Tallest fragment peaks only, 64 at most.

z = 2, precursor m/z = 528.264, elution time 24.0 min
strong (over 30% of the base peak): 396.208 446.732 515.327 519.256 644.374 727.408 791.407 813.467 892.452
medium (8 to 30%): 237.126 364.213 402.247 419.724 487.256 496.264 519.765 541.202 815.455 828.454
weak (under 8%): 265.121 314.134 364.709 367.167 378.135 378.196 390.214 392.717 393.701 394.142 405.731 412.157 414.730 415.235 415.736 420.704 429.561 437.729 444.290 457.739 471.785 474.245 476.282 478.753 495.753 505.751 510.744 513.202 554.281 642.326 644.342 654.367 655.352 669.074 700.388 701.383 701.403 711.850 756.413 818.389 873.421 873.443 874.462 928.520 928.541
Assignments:
ion	m/z
y3 +NIR	402.247
y4 +I	515.327
y5 +E	644.374
y6 +M(ox)	791.407
y6^2+	396.208
y7 +T	892.452
y7^2+	446.732
b2 +YT	265.121
b3 +M(ox)	412.157
b4 +E	541.202
y6-64	727.408
y7-64	828.454
y7-18	874.462
y7-64^2+	414.730
y7-18^2+	437.729
b3-18	394.142
a2	237.126
a4	513.202
prec-64^2+	496.264
prec-18^2+	519.256
internal TM(ox)E	378.135
y7-64^2+ isotope	415.235
Best candidate: YTM(ox)EINIR
Posterior probability: 99%
Elemental formula: C45H74N12O15S; Matched intensity: 70%; From protein: Polyunsaturated fatty acid lipoxygenase ALOX15 (ALOX15, P27479); Taxon: Bos taurus; Order not fixed by the main ion series: N6-R8

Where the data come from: The sample comes from Bos taurus. The proteins had been digested by trypsin. Acquisition was done on timsTOF Pro.